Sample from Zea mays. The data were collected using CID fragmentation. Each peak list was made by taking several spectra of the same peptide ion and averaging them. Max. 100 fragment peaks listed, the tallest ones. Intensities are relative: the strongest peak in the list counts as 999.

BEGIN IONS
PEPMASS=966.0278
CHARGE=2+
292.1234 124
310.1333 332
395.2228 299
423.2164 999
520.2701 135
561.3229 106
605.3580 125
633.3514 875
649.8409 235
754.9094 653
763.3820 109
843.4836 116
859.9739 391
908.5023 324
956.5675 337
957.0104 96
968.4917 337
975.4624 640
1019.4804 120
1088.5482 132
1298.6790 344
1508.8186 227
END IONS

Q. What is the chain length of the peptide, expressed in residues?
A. Residues: 18.

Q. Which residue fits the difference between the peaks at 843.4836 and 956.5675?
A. The residue matching the gap of 113.0839 is leucine or isoleucine (L/I), residue mass 113.0841.

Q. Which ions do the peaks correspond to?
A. 561.32 [y_5], 763.38 [y_7], 975.46 [y_9], 1088.55 [y_10], 1298.68 [y_12], 649.84 [y_12^2], 1508.82 [y_14], 754.91 [y_14^2], 859.97 [y_16^2], 908.50 [y_17^2], 310.13 [b_3], 423.22 [b_4], 520.27 [b_5], 633.35 [b_6], 843.48 [b_8], 956.57 [b_9], 292.12 [b_3-H2O], 395.22 [a_4], 605.36 [a_6], 957.01 [p-H2O^2]

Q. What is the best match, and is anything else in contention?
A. DPPLPLPLLPDSDLSVSR (high, 99%)

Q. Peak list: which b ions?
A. b3, b4, b5, b6, b8 and b9.

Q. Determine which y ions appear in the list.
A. y5, y7, y9, y10, y12, y14, y16 and y17.

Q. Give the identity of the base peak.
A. It is b_4 at m/z 423.2164: the first 4 residues (DPPL), charge 1+.